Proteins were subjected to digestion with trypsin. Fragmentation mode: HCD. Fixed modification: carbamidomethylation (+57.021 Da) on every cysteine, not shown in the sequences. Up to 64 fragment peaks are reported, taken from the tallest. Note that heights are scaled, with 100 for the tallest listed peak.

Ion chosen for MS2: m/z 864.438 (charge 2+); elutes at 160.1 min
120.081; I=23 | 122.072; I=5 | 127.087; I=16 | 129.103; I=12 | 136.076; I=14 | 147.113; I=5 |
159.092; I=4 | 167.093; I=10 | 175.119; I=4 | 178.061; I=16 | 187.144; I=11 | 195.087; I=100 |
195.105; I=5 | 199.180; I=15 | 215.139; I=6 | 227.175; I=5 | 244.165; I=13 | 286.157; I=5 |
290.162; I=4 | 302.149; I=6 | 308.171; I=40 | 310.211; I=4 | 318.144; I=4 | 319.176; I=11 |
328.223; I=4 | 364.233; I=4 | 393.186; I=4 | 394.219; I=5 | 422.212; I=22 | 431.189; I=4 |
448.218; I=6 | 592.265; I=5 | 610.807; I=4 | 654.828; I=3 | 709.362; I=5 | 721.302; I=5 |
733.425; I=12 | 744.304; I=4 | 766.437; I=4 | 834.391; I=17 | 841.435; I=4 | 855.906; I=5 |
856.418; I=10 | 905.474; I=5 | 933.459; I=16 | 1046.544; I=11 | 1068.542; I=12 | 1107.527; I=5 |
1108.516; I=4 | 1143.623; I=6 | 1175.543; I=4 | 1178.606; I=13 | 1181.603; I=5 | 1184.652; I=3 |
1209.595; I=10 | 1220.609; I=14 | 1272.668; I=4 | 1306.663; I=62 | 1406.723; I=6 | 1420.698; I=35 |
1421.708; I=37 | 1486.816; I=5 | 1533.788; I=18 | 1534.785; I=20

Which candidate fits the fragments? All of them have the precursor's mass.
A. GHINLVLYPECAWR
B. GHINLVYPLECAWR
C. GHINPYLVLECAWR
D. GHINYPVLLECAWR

C
The counts of b and y ions that match are 9 for A, 10 for B, 13 for C and 11 for D.

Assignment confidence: confident
Assignments: immonium Y 136.076 | immonium W 159.092 | a2 167.093 | y1 175.119 | b2 195.087 | b3-H2O 290.162 | b3 308.171 | a4 394.219 | b4 422.212 | y4 592.265 | y5 721.302 | y6 834.391 | y7 933.459 | y8 1046.544 | y9 1209.595 | y10 1306.663 | y11 1420.698 | y11 iso1 1421.708 | y12 1533.788 | y12 iso1 1534.785